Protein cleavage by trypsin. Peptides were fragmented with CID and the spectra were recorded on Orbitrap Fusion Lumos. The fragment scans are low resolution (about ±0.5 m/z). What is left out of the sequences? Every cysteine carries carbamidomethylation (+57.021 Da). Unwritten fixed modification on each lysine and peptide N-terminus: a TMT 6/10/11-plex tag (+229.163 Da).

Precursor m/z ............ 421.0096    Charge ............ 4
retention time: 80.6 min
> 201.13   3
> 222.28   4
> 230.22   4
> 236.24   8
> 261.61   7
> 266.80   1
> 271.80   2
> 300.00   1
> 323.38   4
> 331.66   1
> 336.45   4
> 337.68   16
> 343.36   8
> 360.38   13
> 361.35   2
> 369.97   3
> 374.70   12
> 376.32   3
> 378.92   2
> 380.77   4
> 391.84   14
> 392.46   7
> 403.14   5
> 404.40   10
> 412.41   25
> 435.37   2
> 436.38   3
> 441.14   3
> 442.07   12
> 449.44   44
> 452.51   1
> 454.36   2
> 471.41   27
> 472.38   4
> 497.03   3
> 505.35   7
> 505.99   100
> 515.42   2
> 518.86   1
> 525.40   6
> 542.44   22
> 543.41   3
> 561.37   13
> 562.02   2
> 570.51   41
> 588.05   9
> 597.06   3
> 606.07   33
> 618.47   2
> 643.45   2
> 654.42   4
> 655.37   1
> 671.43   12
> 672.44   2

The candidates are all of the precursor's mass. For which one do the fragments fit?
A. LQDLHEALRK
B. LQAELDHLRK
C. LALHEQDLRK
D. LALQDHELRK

(B)
Ion types: b and y; matched: 9 for A, 19 for B, 7 for C and 8 for D.

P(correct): 0.99
Explained peaks: 236.24: b2++; 337.68: y6+++; 343.36: b1; 376.32: y1; 391.84: y4++; 404.40: y8+++; 449.44: y5++; 471.41: b2; 472.38: b2 M+1; 505.99: y6++; 525.40: b3-NH3; 542.44: b3; 543.41: b3 M+1; 561.37: y7-H2O++; 570.51: y7++; 606.07: y8++; 654.42: b4-NH3; 655.37: b4-NH3 M+1; 671.43: b4; 672.44: b4 M+1